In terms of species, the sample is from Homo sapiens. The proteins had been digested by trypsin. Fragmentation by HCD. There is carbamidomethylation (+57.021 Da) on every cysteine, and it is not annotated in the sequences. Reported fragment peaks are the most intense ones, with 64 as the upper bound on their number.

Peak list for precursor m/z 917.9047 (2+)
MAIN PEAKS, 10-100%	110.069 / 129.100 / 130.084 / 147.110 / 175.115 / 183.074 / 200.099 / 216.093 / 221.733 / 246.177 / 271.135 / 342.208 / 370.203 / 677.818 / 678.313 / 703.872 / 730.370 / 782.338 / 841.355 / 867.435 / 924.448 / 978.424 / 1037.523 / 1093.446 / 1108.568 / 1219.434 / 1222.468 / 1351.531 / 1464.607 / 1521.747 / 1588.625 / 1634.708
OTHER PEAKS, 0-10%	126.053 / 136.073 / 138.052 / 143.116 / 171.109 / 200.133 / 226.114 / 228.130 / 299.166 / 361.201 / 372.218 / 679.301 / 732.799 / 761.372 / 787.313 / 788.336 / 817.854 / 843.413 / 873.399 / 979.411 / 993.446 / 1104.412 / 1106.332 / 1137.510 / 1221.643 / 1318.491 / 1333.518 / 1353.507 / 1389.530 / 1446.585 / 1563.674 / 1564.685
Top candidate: AQAVLEEDHYGMEDVK isolated at M+1
Confidence: 90%
Alternative assignments: none found
Modifications: none | Formula: C78H120N20O29S | Monoisotopic mass: 1832.8251 Da | Share of listed intensity explained: 61% | Bonds covered: 10 of 15 | Organism: Homo sapiens | Precursor neutral mass: 1833.795 Da (M+1 peak)
Peak labels: 271.14 (b_3), 200.10 (b_2), 1464.61 (y_12), 129.10 (y_1-H2O), 246.18 (y_2), 147.11 (y_1), 1351.53 (y_11), 370.20 (b_4), 841.36 (y_7), 130.08 (y_1-NH3), 183.07 (b_2-NH3), 978.42 (y_8), 1634.71 (y_14), 342.21 (a_4), 1093.45 (y_9), 1588.63 (b_14), 782.34 (y_13++), 110.07 (Imm-H), 299.17 (int(QAV)), 1333.52 (y_11-H2O), 361.20 (y_3), 1564.69 (y_13 M+1), 1446.59 (y_12-H2O), 136.07 (Imm-Y), 817.85 (y_14++), 171.11 (int(AV)), 993.45 (b_9), 143.12 (int(AV-CO)), 1563.67 (y_13)